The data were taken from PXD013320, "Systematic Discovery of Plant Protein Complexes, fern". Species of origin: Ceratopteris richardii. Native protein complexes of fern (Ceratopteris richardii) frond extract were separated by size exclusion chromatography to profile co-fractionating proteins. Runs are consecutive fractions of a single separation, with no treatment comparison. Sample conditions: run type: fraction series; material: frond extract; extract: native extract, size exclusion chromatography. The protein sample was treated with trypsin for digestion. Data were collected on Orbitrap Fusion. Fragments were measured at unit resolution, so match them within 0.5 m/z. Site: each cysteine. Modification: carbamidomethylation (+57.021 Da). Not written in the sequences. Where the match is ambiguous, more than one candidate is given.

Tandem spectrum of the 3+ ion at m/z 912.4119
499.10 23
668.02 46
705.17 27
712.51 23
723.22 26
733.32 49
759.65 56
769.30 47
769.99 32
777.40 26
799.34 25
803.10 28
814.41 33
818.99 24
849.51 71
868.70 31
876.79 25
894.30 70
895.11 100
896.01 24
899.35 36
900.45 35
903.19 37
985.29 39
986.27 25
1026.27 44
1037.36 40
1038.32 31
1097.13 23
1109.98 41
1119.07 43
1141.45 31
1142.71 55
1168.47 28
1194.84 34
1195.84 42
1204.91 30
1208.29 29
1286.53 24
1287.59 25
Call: NDVAVYDGSWTEWGGLSETPVATHSG
Estimated probability: 90%
Modified residues: none
Formula: C120H171N31O43
Intensity explained: 28%
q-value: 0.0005
Precursor neutral mass: 2734.214 Da
Ions assigned:
- b5, 499.10
- y7, 668.02
- y8, 769.30
- b7, 777.40
- b15^2, 818.99
- b9-H2O, 903.19
- y10, 985.29
- y10 iso1, 986.27
- y20^2, 1037.36
- y21^2, 1119.07
- y22^2, 1168.47
- b11, 1208.29